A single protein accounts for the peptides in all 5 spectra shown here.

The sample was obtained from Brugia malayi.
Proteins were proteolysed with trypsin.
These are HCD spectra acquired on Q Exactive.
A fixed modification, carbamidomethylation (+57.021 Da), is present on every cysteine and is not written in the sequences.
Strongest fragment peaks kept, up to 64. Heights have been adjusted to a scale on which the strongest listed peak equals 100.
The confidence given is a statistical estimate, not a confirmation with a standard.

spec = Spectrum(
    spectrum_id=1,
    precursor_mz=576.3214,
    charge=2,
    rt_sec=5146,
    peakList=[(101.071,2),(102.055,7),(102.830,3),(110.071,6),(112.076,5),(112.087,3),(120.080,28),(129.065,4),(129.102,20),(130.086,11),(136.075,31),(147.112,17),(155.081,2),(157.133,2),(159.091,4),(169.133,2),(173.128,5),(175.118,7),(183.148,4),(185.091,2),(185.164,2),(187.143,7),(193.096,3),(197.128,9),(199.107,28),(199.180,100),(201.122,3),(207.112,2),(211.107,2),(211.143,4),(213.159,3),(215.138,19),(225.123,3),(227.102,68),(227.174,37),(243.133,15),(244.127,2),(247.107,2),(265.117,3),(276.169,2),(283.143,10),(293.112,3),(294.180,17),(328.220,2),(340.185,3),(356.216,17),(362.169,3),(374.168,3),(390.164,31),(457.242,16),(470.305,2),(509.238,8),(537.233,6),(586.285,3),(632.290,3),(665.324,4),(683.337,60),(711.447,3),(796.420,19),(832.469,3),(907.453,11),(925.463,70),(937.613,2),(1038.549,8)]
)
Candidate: IIEIPEYFK
Reliability: 99%
Interpreted peaks:
102.055 → imm E
120.080 → imm F
129.102 → y1-H2O+
130.086 → y1-NH3+
136.075 → imm Y
147.112 → y1+
183.148 → IP-CO internal
199.107 → PE-CO internal
199.180 → a2+
211.143 → IP internal
215.138 → IE-CO internal
225.123 → IE-H2O internal
227.102 → PE internal
227.174 → b2+
243.133 → IE internal
265.117 → EY-CO internal
276.169 → y2-H2O+
293.112 → EY internal
294.180 → y2+
328.220 → a3+
340.185 → EIP internal
356.216 → b3+
390.164 → PEY internal
457.242 → y3+
537.233 → PEYF internal
586.285 → y4+
665.324 → y5-H2O+
683.337 → y5+
796.420 → y6+
907.453 → y7-H2O+
925.463 → y7+
1038.549 → y8+

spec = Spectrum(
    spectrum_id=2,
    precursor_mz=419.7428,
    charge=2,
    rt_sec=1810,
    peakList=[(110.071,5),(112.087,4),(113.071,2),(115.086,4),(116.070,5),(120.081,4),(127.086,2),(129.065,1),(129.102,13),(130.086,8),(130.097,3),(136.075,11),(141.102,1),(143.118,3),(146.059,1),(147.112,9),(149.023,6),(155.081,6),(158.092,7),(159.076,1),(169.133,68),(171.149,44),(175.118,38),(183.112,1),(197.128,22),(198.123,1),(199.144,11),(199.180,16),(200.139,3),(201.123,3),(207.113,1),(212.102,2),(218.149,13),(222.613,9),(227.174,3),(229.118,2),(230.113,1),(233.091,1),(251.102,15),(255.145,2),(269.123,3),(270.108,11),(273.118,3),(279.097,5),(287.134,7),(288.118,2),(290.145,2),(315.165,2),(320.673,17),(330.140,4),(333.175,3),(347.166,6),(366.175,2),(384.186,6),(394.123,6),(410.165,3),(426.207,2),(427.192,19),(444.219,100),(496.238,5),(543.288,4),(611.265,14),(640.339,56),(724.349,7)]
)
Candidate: VVPVPGDR
Reliability: 99%
Interpreted peaks:
112.087 → imm R-NH3
127.086 → PG-CO internal
155.081 → PG internal
158.092 → y1-NH3+
169.133 → VP-CO internal
171.149 → a2+
175.118 → y1+
197.128 → VP internal
199.144 → b2+
222.613 → y4++
270.108 → PGD internal
273.118 → y2-NH3+
290.145 → y2+
320.673 → y6++
330.140 → y3-NH3+
347.166 → y3+
426.207 → y4-H2O+
427.192 → y4-NH3+
444.219 → y4+
543.288 → y5+
640.339 → y6+

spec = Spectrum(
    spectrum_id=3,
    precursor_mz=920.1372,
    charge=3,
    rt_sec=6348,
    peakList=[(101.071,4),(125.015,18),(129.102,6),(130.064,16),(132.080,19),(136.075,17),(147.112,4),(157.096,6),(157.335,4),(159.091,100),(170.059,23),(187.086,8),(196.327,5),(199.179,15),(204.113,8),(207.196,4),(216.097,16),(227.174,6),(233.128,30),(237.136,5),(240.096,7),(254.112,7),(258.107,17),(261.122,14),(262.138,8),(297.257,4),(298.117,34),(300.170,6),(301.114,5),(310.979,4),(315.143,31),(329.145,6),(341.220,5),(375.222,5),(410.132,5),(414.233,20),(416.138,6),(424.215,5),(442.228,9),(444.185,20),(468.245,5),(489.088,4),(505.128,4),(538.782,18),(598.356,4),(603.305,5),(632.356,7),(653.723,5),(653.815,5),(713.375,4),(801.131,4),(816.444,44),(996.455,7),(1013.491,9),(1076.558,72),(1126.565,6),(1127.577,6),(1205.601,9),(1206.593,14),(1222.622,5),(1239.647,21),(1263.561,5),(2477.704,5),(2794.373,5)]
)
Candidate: ILNTGVDNADLIWQEPYPSSGLIDK
Reliability: 99%
Interpreted peaks:
101.071 → imm Q
129.102 → y1-H2O+
136.075 → imm Y
147.112 → y1+
157.096 → GV internal
159.091 → imm W
199.179 → a2+
216.097 → NT internal
227.174 → b2+
233.128 → PY-CO internal
240.096 → QE-H2O internal
258.107 → QE internal
261.122 → PY internal
262.138 → y2+
300.170 → IW internal
301.114 → DNA internal
315.143 → WQ internal
329.145 → VDN internal
341.220 → b3+
375.222 → y3+
416.138 → DNAD internal
442.228 → PSSGL internal
444.185 → WQE internal
538.782 → y10++
598.356 → b6+
603.305 → y11++
632.356 → y6+
713.375 → b7+
816.444 → y8+
996.455 → b10-NH3+
1013.491 → b10+
1076.558 → y10+
1126.565 → b11+
1127.577 → b11+ M+1
1205.601 → y11+
1222.622 → b12-NH3+
1239.647 → b12+

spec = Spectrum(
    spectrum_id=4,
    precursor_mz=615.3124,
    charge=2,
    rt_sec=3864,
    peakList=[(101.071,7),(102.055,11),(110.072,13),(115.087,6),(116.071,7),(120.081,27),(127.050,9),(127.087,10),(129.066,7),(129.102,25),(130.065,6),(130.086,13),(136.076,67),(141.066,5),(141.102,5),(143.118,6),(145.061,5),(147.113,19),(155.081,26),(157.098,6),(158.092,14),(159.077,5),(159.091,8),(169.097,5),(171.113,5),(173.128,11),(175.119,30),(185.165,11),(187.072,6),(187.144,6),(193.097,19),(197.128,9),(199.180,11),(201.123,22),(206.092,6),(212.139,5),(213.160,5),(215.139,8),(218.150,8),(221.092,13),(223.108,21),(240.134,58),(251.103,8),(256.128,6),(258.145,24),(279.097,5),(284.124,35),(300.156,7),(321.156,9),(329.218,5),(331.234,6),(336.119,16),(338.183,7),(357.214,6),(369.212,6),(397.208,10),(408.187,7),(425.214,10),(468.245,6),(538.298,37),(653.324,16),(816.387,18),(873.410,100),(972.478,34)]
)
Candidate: GSIVGYDISYR
Reliability: 99%
Interpreted peaks:
127.050 → b2-H2O+
129.102 → VG-CO internal
136.076 → imm Y
145.061 → b2+
157.098 → VG internal
158.092 → y1-NH3+
173.128 → SI-CO internal
175.119 → y1+
185.165 → IV-CO internal
193.097 → GY-CO internal
201.123 → SI internal
213.160 → IV internal
221.092 → GY internal
223.108 → SY-CO internal
240.134 → b3-H2O+
251.103 → SY internal
258.145 → b3+
279.097 → YD internal
321.156 → y2-NH3+
329.218 → a4+
336.119 → GYD internal
338.183 → y2+
357.214 → b4+
408.187 → y3-NH3+
425.214 → y3+
538.298 → y4+
653.324 → y5+
816.387 → y6+
873.410 → y7+
972.478 → y8+

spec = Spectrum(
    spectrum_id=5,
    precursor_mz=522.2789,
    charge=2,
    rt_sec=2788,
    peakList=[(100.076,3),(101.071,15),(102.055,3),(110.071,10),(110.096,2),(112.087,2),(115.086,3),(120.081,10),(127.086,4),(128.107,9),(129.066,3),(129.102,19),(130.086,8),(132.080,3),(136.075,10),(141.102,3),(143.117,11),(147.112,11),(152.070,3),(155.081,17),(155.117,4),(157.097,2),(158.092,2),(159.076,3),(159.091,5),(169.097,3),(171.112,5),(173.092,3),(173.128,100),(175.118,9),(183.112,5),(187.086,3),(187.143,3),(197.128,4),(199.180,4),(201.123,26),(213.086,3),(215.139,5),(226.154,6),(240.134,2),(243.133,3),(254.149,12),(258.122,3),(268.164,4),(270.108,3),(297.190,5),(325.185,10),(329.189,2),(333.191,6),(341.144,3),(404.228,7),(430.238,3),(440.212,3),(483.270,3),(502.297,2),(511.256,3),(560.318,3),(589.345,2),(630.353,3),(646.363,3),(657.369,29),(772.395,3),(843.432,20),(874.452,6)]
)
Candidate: TVADPGVAWK
Reliability: 99%
Interpreted peaks:
127.086 → PG-CO internal
129.102 → y1-H2O+
130.086 → y1-NH3+
143.117 → VA-CO internal
147.112 → y1+
155.081 → PG internal
157.097 → GV internal
159.091 → imm W
171.112 → VA internal
173.128 → a2+
183.112 → b2-H2O+
201.123 → b2+
213.086 → DP internal
254.149 → b3-H2O+
258.122 → AW internal
270.108 → DPG internal
325.185 → PGVA internal
329.189 → y6++
333.191 → y2+
341.144 → ADPG internal
404.228 → y3+
560.318 → y5+
657.369 → y6+
772.395 → y7+
843.432 → y8+

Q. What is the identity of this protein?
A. Fibronectin type III domain containing protein (Bm4801, A0A4E9F3V9).